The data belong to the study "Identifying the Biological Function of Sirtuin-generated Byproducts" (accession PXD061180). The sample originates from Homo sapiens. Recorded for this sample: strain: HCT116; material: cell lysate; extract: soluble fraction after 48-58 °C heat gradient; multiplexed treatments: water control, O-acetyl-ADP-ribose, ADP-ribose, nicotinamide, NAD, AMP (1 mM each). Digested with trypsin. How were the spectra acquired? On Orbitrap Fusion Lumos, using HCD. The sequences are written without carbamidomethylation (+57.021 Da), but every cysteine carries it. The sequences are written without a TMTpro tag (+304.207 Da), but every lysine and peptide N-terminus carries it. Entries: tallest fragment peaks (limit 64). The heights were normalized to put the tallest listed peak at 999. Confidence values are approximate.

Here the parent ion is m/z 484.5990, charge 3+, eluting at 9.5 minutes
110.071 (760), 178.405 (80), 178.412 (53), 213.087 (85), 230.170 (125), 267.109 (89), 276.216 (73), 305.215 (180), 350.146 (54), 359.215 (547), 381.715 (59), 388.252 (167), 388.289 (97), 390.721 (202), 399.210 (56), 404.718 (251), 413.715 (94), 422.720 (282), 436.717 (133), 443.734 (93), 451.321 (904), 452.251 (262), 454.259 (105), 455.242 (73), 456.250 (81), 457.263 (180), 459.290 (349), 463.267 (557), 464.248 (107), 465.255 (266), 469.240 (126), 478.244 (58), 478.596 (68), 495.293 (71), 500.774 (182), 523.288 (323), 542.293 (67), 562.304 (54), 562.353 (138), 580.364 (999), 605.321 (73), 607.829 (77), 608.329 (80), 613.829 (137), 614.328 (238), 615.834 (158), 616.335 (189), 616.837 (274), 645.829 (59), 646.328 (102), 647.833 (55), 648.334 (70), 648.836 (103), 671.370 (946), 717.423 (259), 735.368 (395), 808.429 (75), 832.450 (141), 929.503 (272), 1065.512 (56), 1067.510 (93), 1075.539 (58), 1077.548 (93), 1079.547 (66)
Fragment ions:
| m/z | ion |
|---|---|
| 110.071 | Imm-H |
| 213.087 | int(PD) |
| 267.109 | int(HE) |
| 305.215 | cleaved tag |
| 350.146 | int(PDH) |
| 359.215 | y3++ |
| 436.717 | b5++ |
| 451.321 | y1 |
| 452.251 | b1 |
| 456.250 | y5-H2O++ |
| 459.290 | b2-CH4SO |
| 463.267 | parent-CH4SO+++ |
| 465.255 | y5++ |
| 478.596 | parent-H2O+++ |
| 495.293 | a2 |
| 500.774 | y6++ |
| 523.288 | b2 |
| 562.353 | y2-H2O |
| 580.364 | y2 |
| 671.370 | b4-CH4SO |
| 717.423 | y3 |
| 735.368 | b4 |
| 808.429 | b5-CH4SO |
| 832.450 | y4 |
| 929.503 | y5 |
ID: M(+15.99)APDHEK
Confidence: firm
Other possibilities: nothing close
Calculated mass: 1450.7735 Da
Matched intensity: 65%
Cleavages seen: 6 of 6
Protein's organism: Homo sapiens
Stretches of unproven order: none